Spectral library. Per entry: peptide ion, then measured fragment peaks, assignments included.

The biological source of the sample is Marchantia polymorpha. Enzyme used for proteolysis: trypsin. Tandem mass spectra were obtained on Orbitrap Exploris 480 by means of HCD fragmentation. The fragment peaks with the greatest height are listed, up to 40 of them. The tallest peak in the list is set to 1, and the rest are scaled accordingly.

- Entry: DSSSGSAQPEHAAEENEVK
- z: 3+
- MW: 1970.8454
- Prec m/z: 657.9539
mass/charge  I(rel)  ion
129.0657  0.187
129.1021  0.205  y1-H2O+
130.0498  0.255
130.0859  0.222  y1-NH3+
145.0606  0.093  int. SG
147.0762  0.214
147.1125  0.430  y1+
157.0605  0.335
175.0711  1.000  a2+
185.0556  0.427  b2-H2O+
198.0871  0.131
200.1029  0.156  int. AQ
203.0660  0.457  b2+
214.0821  0.191  int. SSG-H2O
226.0820  0.124  int. EN-H2O
232.0926  0.099  int. SSG
233.1241  0.127
244.0925  0.266  int. EN
246.1808  0.350  y2+
254.0768  0.334
272.0873  0.493  b3-H2O+
341.1096  0.107
513.7450  0.262  y9++
626.7925  0.697  y11++
681.8165  0.115  y12-H2O++
682.3113  0.273  y12-NH3++
726.3421  0.121  y13++
747.3514  0.118  y6+
769.8579  0.175  y14++
789.8642  0.116
798.3681  0.325  y15++
798.8700  0.381  y15++ iso1
818.3904  0.274  y7+
841.8814  0.240  y16++
885.3995  0.125  y17++
889.4233  0.401  y8+
1007.4059  0.202
1026.4845  0.240  y9+
1106.4734  0.122
1252.5771  0.967  y11+
Match confidence: firm

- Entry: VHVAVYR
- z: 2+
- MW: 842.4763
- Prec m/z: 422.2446
mass/charge  I(rel)  ion
129.1020  0.044
136.0754  0.061  immonium Y
138.0658  0.032
147.1125  0.013
158.0921  0.037  y1-NH3+
164.1179  0.087
166.0608  0.410
171.1125  0.040  int. VA
175.1186  0.160  y1+
183.1125  0.041
192.1127  0.014
201.1232  0.025
204.1338  0.016
206.0918  0.039
209.1393  0.389  a2+
220.1077  0.244
235.1433  0.017  int. VY-CO
237.1342  0.700  b2+
263.1379  0.019  int. VY
270.1805  0.035  int. VAV
290.1598  0.015
318.1922  0.014  b3-H2O+
321.1550  0.142  y2-NH3+
336.2023  0.077  b3+
338.1814  0.036  y2+
372.7104  0.403  y6++
407.2391  0.030  b4+
420.2228  0.029  y3-NH3+
437.2497  0.057  y3+
474.2633  0.014
491.2601  0.024  y4-NH3+
501.3016  0.039
508.2866  0.648  y4+
587.3494  0.016
590.3287  0.026  y5-NH3+
607.3548  1.000  y5+
615.3442  0.013
617.3437  0.012
714.4112  0.014
744.4144  0.059  y6+
Match confidence: firm

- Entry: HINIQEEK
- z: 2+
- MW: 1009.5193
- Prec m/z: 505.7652
mass/charge  I(rel)  ion
129.1020  0.438  y1-H2O+
130.0860  0.269  y1-NH3+
138.0659  0.097
147.1125  0.299  y1+
175.1189  0.041
178.1337  0.141
200.1390  0.070  int. IN-CO
206.1282  0.035
223.1550  1.000  a2+
225.6445  0.037
228.1339  0.152  int. IN
240.1333  0.108
241.0806  0.090
242.1500  0.034  int. IQ
251.1498  0.456  b2+
258.1078  0.084  int. QE
258.1443  0.221  y2-H2O+
276.1544  0.192  y2+
341.2172  0.032  int. INI
347.1818  0.198  b3-H2O+
356.1912  0.077  int. NIQ
365.1922  0.149  b3+
371.1917  0.033  int. IQE
387.1508  0.063  int. QEE
387.1870  0.177  y3-H2O+
405.1964  0.071  y3+
450.2818  0.068  a4+
478.2770  0.221  b4+
485.2327  0.078  int. NIQE
495.3024  0.079
515.2455  0.068  y4-H2O+
516.2271  0.108  y4-NH3+
533.2560  0.115  y4+
606.3345  0.191  b5+
646.3409  0.079  y5+
718.3516  0.033  b6-NH3+
735.3774  0.142  b6+
743.3535  0.059  y6-NH3+
760.3820  0.540  y6+
873.4650  0.294  y7+
Match confidence: firm

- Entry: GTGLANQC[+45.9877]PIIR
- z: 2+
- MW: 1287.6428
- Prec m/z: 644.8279
mass/charge  I(rel)  ion
120.0806  0.073
129.1021  0.108
131.0812  0.076  a2+
136.0754  0.107
141.0656  0.098  b2-H2O+
143.1177  0.210  int. GL-CO
145.0969  0.222
159.0762  0.079  b2+
171.1127  0.136  int. GL
173.0918  0.394
175.1187  0.406  y1+
198.0871  0.401  b3-H2O+
199.1802  0.095
216.0974  0.113  b3+
227.1387  0.076
228.1333  0.098
243.1083  0.091  int. NQ
244.1651  0.082
272.1577  0.159  int. TGL
283.1760  0.126
288.2026  0.087  y2+
301.1863  0.176
312.1545  0.078
343.1970  0.074  int. TGLA
389.2140  0.091
460.2395  0.114
481.3116  0.072  y4-NH3+
498.3390  0.359  y4+
647.3353  0.513  y5+
758.3672  0.089  y6-NH3+
775.3931  0.328  y6+
832.4576  0.117
872.4108  0.087  y7-NH3+
889.4365  0.774  y7+
943.4465  0.084  y8-NH3+
945.5445  0.073
960.4738  1.000  y8+
1016.5784  0.122
1061.5690  0.089
1130.5814  0.104  y10+
Match confidence: firm